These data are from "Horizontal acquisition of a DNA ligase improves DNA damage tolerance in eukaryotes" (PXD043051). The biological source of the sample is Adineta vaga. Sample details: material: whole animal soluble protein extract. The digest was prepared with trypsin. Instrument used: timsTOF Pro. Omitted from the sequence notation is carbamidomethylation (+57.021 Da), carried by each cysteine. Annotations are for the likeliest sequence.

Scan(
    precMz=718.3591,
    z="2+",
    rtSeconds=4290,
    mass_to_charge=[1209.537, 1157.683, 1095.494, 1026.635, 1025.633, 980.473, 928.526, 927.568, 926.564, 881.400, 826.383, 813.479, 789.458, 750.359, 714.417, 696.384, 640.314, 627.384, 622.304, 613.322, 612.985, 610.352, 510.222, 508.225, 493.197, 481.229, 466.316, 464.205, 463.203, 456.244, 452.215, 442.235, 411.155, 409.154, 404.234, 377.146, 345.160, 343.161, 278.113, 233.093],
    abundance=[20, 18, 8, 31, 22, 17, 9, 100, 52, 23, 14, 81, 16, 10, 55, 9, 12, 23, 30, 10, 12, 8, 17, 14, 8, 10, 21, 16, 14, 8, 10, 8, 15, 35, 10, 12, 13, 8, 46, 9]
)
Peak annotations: 404.234 -> y3 +AWK, 622.304 -> y5 +SM, 750.359 -> y6 +Q, 881.400 -> y7 +M, 980.473 -> y8 +V, 1095.494 -> y9 +D, 1209.537 -> y10 +N, 456.244 -> b4
Ranking:
1. LLNDVMQSMAWK, 90%
Calculated monoisotopic mass: 1434.6999 Da; Share of listed intensity explained: 15%; Backbone bonds with an ion: 7 of 11; Precursor neutral mass: 1434.704 Da; Peptide ends: one end was not made by the enzyme; Stretches of unproven order: S8-M9, A10-K12